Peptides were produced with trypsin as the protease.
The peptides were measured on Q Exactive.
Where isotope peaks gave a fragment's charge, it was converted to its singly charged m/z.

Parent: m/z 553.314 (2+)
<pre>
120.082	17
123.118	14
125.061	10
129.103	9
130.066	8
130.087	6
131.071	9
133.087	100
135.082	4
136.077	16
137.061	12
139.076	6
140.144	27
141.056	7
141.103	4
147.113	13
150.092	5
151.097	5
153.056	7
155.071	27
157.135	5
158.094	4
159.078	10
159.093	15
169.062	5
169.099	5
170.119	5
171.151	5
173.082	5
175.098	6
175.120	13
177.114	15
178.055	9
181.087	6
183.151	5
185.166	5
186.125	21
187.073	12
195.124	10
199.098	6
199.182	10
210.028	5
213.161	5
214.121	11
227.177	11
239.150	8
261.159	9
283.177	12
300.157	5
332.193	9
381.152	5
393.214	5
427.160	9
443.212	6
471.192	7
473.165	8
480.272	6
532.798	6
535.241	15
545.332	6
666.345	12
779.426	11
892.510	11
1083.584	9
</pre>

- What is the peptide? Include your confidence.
  NVLLAFSWR
Match confidence: high

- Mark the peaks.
  * 175.120 = y1+
* 666.345 = y5+
* 779.426 = y6+
* 892.510 = y7+
* 214.121 = b2+
* 158.094 = y1-NH3+
* 186.125 = a2+
* 120.082 = F immonium
* 159.093 = W immonium

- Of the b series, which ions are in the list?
  b2.